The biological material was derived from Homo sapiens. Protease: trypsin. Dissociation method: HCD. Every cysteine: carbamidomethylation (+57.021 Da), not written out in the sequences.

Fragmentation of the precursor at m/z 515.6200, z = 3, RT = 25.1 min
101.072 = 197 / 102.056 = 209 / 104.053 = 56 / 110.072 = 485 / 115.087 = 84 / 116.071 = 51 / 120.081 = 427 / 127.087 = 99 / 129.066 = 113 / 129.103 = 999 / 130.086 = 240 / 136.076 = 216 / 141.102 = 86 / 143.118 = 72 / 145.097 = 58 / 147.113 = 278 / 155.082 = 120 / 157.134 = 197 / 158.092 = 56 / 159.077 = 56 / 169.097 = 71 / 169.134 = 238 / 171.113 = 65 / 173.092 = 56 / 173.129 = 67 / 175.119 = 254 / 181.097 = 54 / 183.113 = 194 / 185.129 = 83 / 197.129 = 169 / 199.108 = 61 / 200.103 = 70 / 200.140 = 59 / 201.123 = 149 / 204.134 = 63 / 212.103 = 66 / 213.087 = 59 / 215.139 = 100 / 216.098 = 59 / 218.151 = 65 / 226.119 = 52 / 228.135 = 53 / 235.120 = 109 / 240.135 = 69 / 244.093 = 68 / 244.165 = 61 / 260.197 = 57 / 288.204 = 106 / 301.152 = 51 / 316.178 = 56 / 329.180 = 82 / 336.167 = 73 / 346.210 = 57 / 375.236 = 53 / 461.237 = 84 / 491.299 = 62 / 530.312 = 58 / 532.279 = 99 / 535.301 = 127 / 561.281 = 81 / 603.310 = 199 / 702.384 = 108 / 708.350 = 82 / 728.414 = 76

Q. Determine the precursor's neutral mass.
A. It is 1543.838 Da, since (m/z − 1.00728) × 3 gives that value.

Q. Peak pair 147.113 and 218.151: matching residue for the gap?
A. Gap of 71.038 observed, consistent with residue mass 71.037 for alanine (A).

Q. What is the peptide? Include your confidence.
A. TPHPVLTPVAAN[Deamidated]QAK
Assignment confidence: highly likely, 90%
Lower-ranked matches: TPHPVLTPVAANQ[Deamidated]AK [less likely, 5%]
The peaks do not settle the modification site.

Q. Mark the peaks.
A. imm Q 101.072, imm H 110.072, y(1)-18 129.103, y(1)-17 130.086, y(1) 147.113, a(2) 171.113, b(2)-18 181.097, b(2) 199.108, y(2)-18 200.140, y(2)-17 201.123, y(2) 218.151, y(3)-17 329.180, b(3) 336.167, y(3) 346.210, y(4) 461.237, y(6) 603.310, y(7) 702.384, b(7)-18 728.414

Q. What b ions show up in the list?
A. b2 and b3.

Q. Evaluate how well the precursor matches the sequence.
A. Calculated m/z: 515.6192; error: +1.5 ppm.

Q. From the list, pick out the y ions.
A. y1, y2, y3, y4, y6 and y7.

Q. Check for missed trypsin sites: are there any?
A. The peptide contains none.